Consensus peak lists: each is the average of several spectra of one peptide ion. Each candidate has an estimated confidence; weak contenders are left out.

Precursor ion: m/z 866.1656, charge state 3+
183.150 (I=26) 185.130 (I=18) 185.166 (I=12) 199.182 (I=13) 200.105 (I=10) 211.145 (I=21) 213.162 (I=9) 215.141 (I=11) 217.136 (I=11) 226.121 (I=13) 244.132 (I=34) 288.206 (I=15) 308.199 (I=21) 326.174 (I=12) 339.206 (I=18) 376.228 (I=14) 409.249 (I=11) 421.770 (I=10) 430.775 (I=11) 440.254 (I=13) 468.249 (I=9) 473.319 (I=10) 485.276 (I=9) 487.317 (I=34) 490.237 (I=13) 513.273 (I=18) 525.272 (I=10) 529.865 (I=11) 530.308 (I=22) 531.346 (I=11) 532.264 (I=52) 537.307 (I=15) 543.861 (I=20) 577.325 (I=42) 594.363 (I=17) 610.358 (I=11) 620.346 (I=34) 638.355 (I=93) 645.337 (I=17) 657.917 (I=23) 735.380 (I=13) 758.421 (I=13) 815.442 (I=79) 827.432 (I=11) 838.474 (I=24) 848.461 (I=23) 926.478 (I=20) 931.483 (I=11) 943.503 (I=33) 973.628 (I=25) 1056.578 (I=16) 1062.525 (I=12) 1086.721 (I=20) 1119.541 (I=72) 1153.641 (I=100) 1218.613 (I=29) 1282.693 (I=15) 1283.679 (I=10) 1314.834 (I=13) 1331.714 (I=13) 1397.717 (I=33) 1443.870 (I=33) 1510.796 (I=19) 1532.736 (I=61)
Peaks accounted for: 530.308 [y4]; 645.337 [y5]; 758.421 [y6]; 815.442 [y7]; 943.503 [y8]; 1153.641 [y10]; 577.325 [y10²⁺]; 1282.693 [y11]; 1397.717 [y12]; 1510.796 [y13]; 185.130 [b2]; 430.775 [b8²⁺]; 973.628 [b9]; 487.317 [b9²⁺]; 1086.721 [b10]; 543.861 [b10²⁺]; 1314.834 [b12]; 657.917 [b12²⁺]; 1443.870 [b13]; 926.478 [y8-NH3]; 531.346 [b5-H2O]; 421.770 [b8-H2O²⁺]; 183.150 [internal PL-CO]; 185.166 [internal LV-CO]; 211.145 [internal PL]; 213.162 [internal LV]; 215.141 [internal TL]; 339.206 [internal PLQ]; 468.249 [internal EPLQ]; 1283.679 [y11 13C]
Proposed peptide: ALVKHPTLLILDEPLQGLDQLNR (confidence 0.99)
Elemental formula: C117H198N32O34; Cleavages seen: 12 of 22

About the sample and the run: The biological source of the sample is Escherichia coli. The technique used to fragment the peptides was HCD.